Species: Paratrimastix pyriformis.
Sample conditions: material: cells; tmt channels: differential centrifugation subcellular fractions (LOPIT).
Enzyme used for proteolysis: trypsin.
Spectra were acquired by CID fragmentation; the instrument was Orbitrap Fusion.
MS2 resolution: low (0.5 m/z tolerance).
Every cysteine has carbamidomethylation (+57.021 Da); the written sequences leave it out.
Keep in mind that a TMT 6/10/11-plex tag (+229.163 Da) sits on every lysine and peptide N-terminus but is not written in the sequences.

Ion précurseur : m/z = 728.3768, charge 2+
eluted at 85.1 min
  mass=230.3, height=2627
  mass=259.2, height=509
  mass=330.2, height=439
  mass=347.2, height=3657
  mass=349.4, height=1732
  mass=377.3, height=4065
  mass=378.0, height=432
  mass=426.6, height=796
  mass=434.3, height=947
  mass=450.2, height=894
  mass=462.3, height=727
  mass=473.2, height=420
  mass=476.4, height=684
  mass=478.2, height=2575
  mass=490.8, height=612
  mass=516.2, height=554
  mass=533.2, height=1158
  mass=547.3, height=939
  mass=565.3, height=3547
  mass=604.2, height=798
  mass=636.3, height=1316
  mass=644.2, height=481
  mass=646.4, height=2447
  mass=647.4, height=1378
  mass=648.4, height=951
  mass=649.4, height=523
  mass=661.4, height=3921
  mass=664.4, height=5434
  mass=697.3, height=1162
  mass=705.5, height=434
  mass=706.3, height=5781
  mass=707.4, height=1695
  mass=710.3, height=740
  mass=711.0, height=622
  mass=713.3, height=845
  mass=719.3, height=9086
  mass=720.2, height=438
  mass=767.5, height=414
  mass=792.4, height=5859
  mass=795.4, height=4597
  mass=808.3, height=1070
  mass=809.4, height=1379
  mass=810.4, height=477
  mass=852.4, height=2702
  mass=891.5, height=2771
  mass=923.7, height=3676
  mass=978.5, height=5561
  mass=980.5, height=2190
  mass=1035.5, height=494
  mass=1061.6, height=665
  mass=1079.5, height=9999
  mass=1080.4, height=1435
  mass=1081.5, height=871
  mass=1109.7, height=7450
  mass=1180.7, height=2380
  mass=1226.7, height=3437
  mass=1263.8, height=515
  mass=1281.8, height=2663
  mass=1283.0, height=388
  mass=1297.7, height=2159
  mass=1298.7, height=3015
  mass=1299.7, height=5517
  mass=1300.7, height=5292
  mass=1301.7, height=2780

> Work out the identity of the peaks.
1079.5: y11
719.3: prec-H2O(2+)
1109.7: b9
792.4: y8
978.5: y10
664.4: b4
795.4: b5
377.3: b1
661.4: y7
923.7: b7
347.2: y3
565.3: b3
891.5: y9
852.4: b6
1281.8: b11
478.2: b2
646.4: b4-H2O
1180.7: b10
980.5: b8
349.4: a1
1080.4: y11+i
636.3: a4
533.2: y5
547.3: b3-H2O
450.2: a2
604.2: y6
476.4: y4
1061.6: y11-H2O
516.2: y5-NH3
1263.8: b11-H2O
259.2: y2-NH3
330.2: y3-NH3
767.5: a5
1283.0: b11+i

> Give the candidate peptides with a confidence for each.
FTSVMGAGEATR
Probability: 0.99

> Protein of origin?
Pyridoxamine 5'-phosphate oxidase-related FMN-binding (PAPYR_3113, A0ABQ8UMU6), residues 97 to 108.

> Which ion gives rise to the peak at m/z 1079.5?
The identity of the m/z 1079.5 peak is y11: the last 11 residues (TSVMGAGEATR), charge 1+.